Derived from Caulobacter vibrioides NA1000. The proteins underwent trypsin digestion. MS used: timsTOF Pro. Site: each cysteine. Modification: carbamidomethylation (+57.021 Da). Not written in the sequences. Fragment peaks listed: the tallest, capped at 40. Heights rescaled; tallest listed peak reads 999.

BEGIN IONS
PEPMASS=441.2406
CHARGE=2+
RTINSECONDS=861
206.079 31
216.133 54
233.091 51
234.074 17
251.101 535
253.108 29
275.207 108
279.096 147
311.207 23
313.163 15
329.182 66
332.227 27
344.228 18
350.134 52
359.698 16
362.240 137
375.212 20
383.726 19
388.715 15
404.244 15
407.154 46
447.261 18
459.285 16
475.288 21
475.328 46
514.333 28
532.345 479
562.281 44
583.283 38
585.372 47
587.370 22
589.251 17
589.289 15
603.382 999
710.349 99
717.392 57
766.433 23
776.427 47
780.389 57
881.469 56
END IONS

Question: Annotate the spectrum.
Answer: int SK = 216.133 | a2+ = 251.101 | y2+ = 275.207 | b2+ = 279.096 | int AGIS = 329.182 | y3-H2O+ = 344.228 | b3+ = 350.134 | y3+ = 362.240 | y7-NH3++ = 375.212 | y7++ = 383.726 | b4+ = 407.154 | y4+ = 475.328 | y5-H2O+ = 514.333 | y5+ = 532.345 | y6-H2O+ = 585.372 | y6+ = 603.382 | p+ = 881.469

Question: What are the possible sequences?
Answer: DYAGISKK (0.99)

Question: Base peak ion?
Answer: The peak at m/z 603.382 comes from y6+, that is, the last 6 residues (AGISKK), charge 1+.